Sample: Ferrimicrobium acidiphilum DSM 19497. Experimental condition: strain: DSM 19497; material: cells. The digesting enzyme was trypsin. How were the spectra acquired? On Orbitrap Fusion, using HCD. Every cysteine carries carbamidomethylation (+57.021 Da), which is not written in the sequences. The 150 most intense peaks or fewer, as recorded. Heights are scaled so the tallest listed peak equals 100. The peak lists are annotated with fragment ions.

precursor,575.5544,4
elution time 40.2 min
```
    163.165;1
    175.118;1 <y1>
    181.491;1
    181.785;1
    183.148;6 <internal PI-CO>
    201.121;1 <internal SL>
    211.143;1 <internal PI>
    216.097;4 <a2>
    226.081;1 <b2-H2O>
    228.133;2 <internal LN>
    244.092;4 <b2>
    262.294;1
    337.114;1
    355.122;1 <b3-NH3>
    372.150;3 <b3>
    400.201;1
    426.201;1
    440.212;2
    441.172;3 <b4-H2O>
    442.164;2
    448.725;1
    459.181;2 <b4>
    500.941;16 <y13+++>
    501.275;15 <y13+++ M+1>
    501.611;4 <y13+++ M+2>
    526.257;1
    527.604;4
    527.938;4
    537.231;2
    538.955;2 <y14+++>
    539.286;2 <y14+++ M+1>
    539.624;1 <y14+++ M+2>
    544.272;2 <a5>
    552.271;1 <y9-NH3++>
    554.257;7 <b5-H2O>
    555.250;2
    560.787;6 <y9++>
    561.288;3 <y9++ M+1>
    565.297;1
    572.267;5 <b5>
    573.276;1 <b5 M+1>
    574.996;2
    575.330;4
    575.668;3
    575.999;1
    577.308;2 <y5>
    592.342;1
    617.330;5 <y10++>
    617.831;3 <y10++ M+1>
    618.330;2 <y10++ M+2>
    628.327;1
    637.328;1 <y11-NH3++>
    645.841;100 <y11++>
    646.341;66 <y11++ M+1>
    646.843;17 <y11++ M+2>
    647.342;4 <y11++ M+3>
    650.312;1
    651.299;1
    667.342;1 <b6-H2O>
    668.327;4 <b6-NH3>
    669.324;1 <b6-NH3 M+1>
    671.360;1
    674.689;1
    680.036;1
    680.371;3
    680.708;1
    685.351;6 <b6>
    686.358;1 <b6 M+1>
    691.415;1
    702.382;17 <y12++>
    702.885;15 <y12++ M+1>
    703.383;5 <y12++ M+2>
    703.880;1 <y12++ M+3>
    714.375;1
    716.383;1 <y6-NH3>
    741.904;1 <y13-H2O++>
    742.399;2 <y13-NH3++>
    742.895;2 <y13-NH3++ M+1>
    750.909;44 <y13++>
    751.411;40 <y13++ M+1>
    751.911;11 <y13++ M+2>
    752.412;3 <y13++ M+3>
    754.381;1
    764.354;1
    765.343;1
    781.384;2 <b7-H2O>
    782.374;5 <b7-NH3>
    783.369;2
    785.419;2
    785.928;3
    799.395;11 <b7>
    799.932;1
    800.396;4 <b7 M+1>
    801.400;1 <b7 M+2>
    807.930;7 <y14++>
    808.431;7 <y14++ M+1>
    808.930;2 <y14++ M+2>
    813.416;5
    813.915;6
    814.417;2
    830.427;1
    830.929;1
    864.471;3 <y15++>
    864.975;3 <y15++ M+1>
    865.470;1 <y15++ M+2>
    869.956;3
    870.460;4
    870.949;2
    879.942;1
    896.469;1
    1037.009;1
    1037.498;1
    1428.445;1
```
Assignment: NEQSLLNPIGINCIRPFGTR (prob. 99%)
Mods: only the fixed ones; Monoisotopic mass: 2298.1903 Da; Cleavages seen: 12 of 19; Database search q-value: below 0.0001; Protein: Phage tail sheath protein (FEAC_28460, A0A0D8FR14); Location: 378-397; Species: Ferrimicrobium acidiphilum; Neutral mass: 2298.188 Da; Order not fixed by the main ion series: N1-E2, N12-R15, P16-T19